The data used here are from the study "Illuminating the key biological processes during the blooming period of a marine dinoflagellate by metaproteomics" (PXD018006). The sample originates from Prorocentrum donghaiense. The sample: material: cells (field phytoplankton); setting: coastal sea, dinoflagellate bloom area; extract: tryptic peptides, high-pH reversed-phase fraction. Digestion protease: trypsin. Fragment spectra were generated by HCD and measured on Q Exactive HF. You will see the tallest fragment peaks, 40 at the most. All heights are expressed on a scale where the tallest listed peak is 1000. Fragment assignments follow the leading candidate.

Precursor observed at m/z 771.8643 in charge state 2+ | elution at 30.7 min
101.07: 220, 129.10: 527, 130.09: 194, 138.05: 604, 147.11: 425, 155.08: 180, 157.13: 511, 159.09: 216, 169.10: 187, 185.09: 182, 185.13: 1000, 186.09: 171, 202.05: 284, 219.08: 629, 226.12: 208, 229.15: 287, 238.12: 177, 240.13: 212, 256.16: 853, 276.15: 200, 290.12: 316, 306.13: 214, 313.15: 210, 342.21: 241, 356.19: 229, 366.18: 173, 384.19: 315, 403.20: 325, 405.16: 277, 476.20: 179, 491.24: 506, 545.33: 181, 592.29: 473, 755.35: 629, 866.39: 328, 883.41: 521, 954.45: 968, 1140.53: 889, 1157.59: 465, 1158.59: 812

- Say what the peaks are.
  101.07 -> immonium Q, 129.10 -> y1-H2O, 130.09 -> y1-NH3, 147.11 -> y1, 157.13 -> a2, 159.09 -> immonium W, 185.13 -> b2, 219.08 -> AM[Oxidation] internal, 256.16 -> b3, 276.15 -> y2, 290.12 -> AAM[Oxidation] internal, 403.20 -> b4, 405.16 -> AM[Oxidation]W internal, 476.20 -> AAM[Oxidation]W internal, 491.24 -> y4, 592.29 -> y5, 755.35 -> y6, 866.39 -> y7-NH3, 883.41 -> y7, 954.45 -> y8, 1140.53 -> y9

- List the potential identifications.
  IAAM[Oxidation]WAQYTSQEK
Certainty: 0.99